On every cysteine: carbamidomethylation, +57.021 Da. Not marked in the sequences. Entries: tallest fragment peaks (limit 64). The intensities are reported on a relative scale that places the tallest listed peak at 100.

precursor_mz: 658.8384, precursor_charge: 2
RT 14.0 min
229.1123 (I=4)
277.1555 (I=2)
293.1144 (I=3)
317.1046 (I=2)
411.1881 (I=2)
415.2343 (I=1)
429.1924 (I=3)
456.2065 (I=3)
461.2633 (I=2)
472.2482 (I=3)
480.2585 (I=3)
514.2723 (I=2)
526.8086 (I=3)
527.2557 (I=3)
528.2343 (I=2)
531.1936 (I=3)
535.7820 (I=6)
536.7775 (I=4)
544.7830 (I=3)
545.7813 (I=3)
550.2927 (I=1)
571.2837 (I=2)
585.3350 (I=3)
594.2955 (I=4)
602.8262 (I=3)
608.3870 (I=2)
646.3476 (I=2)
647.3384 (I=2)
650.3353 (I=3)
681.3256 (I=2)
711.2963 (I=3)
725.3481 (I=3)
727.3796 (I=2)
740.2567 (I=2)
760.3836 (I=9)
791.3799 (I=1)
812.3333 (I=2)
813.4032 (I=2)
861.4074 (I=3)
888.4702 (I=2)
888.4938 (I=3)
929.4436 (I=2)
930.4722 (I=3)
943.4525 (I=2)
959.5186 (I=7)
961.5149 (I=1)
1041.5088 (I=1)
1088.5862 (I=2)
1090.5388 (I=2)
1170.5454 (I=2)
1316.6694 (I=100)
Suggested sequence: DIEAKNEQLEK, 99%
Mods: none
Calculated monoisotopic mass: 1315.6620 Da
Matched intensity: 63%
Backbone bonds with an ion: 7 of 10
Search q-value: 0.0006
From protein: Aldose 1-epimerase (SAMN05444388_101827, A0A1M5HE80)
Species: Flavobacterium johnsoniae
Order not shown by the fragments: D1-I2, E7-L9
Marked peaks: {"229.1123": "b2", "411.1881": "b4-H2O", "429.1924": "b4", "456.2065": "b8-NH3++", "480.2585": "y8++", "535.7820": "y9-H2O++", "544.7830": "y9++", "646.3476": "y5", "650.3353": "precursor-NH3++", "760.3836": "y6", "888.4702": "y7", "959.5186": "y8", "1041.5088": "b9", "1170.5454": "b10", "1316.6694": "precursor"}

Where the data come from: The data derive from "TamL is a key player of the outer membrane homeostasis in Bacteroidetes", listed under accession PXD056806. The specimen is from Flavobacterium johnsoniae. Conditions of this sample: medium: CYE medium. Cleavage enzyme: trypsin. Mass spectrometer: timsTOF Pro.